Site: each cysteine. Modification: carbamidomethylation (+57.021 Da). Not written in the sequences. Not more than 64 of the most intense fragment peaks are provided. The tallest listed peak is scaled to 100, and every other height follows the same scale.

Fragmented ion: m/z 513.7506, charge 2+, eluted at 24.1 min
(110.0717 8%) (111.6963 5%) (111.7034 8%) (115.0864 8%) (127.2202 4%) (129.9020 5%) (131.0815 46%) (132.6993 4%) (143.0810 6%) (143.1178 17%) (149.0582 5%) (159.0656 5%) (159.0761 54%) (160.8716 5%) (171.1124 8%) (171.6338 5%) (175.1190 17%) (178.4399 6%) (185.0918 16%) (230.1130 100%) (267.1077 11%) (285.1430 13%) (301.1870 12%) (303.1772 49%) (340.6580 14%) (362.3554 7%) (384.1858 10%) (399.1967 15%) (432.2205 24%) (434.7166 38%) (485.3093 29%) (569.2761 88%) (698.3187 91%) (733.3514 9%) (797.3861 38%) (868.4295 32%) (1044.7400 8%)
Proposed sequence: SAAVEHEQR 0.99
Modifications: none
Elemental formula: C41H67N15O16
Calculated mass: 1025.4890 Da
Bonds covered: 7 of 8
Source protein: Interferon regulatory factor 2-binding protein 2 (IRF2BP2, Q7Z5L9)
Residues whose order the peaks leave open: S1-A2
Fragment assignments: {"immonium H": 110.07, "int. AA-CO": 115.09, "a_2": 131.08, "int. AA": 143.08, "int. AV-CO": 143.12, "b_2": 159.08, "int. AV": 171.11, "y_1": 175.12, "b_3": 230.11, "int. EH": 267.11, "y_4²⁺": 285.14, "y_2": 303.18, "y_5-H2O²⁺": 340.66, "y_6²⁺": 399.20, "y_3": 432.22, "y_7²⁺": 434.72, "y_4": 569.28, "y_5": 698.32, "y_6": 797.39, "y_7": 868.43}

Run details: The sample material stems from Homo sapiens. Frag. method: HCD.